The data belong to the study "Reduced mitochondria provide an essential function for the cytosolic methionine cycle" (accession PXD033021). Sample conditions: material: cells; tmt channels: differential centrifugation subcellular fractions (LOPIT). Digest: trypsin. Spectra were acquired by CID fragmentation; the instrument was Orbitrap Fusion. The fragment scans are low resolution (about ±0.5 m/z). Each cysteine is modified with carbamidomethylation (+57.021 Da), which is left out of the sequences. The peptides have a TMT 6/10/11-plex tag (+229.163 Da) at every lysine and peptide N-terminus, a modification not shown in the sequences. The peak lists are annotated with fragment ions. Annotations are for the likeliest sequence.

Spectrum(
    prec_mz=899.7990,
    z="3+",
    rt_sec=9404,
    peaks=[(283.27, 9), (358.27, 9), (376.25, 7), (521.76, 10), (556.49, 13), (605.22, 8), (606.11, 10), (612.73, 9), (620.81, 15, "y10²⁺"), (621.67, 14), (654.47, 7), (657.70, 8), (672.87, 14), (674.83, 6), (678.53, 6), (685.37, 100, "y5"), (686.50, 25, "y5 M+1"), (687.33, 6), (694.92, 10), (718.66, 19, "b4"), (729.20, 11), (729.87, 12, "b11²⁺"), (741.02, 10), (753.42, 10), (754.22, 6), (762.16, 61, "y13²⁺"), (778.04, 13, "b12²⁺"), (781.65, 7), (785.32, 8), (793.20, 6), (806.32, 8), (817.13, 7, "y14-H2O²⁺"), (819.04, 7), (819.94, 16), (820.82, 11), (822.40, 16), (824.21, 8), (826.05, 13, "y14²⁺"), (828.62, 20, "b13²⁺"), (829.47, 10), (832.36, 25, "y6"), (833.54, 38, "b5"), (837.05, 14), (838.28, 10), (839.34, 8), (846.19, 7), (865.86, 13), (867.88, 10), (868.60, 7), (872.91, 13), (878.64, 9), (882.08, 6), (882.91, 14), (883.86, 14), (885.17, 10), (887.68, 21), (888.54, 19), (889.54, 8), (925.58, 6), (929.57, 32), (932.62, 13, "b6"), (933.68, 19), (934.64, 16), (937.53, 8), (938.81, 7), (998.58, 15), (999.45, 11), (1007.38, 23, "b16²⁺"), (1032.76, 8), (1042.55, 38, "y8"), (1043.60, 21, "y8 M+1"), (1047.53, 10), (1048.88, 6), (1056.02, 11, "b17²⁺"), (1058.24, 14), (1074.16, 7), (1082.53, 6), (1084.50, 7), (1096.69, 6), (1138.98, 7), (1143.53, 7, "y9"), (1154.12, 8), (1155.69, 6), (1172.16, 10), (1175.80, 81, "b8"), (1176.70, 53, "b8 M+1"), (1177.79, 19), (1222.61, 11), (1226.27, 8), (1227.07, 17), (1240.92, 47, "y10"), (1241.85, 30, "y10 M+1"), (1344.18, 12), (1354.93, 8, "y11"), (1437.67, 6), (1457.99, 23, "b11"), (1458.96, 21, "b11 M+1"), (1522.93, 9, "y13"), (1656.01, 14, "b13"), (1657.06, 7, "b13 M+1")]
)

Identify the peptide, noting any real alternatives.
DFIIDVDQPANPTPLFPSYYR [0.99]

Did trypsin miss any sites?
Missed cleavages: none.